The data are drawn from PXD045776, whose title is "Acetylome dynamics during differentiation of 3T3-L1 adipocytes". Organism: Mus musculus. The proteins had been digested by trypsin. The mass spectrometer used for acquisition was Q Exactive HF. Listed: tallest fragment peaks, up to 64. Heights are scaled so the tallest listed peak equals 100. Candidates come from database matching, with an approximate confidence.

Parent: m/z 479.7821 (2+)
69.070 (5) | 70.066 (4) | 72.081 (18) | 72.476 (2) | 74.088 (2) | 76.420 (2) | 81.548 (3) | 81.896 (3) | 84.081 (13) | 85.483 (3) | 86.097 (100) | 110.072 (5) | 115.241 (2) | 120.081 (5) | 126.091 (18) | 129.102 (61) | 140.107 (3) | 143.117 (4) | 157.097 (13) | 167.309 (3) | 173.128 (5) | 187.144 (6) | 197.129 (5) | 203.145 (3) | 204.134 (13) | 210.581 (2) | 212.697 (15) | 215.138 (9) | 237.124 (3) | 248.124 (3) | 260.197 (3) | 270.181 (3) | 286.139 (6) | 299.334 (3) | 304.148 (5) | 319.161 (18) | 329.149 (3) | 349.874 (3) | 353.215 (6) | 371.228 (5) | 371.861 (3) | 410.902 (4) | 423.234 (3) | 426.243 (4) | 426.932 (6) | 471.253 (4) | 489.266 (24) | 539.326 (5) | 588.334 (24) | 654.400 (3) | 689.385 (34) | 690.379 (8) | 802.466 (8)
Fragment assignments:
mz,ion
204.134,y2 +GK
319.161,y3 +D
489.266,y4 +K(+42.01)
588.334,y5 +V
689.385,y6 +T
802.466,y7 +I
157.097,b2 +GV
270.181,b3 +I
371.228,b4 +T
471.253,y4-H2O
353.215,b4-H2O
129.102,a2
187.144,int. IT-CO
197.129,int. IT-H2O
215.138,int. IT
286.139,int. K(+42.01)D
72.081,immonium V
84.081,immonium K-NH3
86.097,immonium L/I
126.091,immonium K(ac)-NH3
143.117,immonium K(ac)
Matches: {"GVITVK(+42.01)DGK": "99%"}
Calculated mass: 957.5495 Da; Precursor mass error: +0.2 ppm; Share of listed intensity explained: 75%; Backbone bonds with an ion: 6 of 8; Source protein: 60 kDa heat shock protein, mitochondrial (Hspd1, P63038); Protein positions: 197-205; Organism: Mus musculus; Measured neutral mass: 957.550 Da; Order not fixed by the main ion series: G1-V2, G8-K9